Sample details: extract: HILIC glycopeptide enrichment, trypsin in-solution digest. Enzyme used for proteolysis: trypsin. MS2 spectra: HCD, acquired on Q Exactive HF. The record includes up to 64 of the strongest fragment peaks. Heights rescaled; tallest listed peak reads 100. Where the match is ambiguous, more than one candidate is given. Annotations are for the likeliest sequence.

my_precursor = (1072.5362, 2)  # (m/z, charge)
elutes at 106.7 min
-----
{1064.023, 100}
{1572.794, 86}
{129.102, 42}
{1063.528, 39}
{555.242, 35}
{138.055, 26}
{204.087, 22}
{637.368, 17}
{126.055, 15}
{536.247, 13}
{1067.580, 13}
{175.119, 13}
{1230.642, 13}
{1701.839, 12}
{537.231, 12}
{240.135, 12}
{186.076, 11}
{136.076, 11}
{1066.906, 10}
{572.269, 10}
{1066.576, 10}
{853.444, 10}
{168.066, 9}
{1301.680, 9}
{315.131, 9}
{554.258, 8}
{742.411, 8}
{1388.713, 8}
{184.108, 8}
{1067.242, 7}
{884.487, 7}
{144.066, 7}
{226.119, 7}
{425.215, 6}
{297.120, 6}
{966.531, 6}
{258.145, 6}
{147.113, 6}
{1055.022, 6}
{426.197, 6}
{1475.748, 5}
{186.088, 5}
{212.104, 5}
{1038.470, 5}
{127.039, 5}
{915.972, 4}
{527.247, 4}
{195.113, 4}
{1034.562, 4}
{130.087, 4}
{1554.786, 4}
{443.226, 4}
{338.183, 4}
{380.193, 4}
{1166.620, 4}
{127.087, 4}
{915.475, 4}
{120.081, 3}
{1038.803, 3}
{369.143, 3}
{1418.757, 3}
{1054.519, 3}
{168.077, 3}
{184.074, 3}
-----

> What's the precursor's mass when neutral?
With 1.00728 as the proton mass, (m/z − 1.00728) × 2 = 2143.058 Da.

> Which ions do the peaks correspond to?
y1 +R at 175.119; y2 +Y at 338.183; y5 +TVV at 637.368; y7 +TD at 853.444; y8 +I at 966.531; y9 +T at 1067.580; y10 +Y at 1230.642; y11 +A at 1301.680; y12 +S at 1388.713; y13 +S at 1475.748; y14 +P at 1572.794; y15 +E at 1701.839; y16²⁺ +K at 915.475; b2 +QG at 186.088; b3 +E at 315.131; b4 +K at 443.226; b5 +E at 572.269; y14-H2O at 1554.786; b2-H2O at 168.077; b3-H2O at 297.120; b4-H2O at 425.215; b4-NH3 at 426.197; b5-H2O at 554.258; b5-NH3 at 555.242; prec-H2O²⁺ at 1063.528; prec-NH3²⁺ at 1064.023; internal EK-H2O at 240.135; internal EK at 258.145; imm Y at 136.076; y16²⁺ iso1 at 915.972

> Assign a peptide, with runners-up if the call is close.
1) QGEKEPSSAYTITDTVVYR 99%

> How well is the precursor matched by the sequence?
The error is +6.8 ppm, given a calculated m/z of 1072.5289.

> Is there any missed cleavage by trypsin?
1 altogether: after K4.

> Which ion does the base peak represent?
It is prec-NH3²⁺ at m/z 1064.023: the whole peptide after loss of ammonia.

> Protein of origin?
Dolichyl-diphosphooligosaccharide--protein glycosyltransferase 48 kDa subunit (778504, A0FDQ5), residues 292 to 310.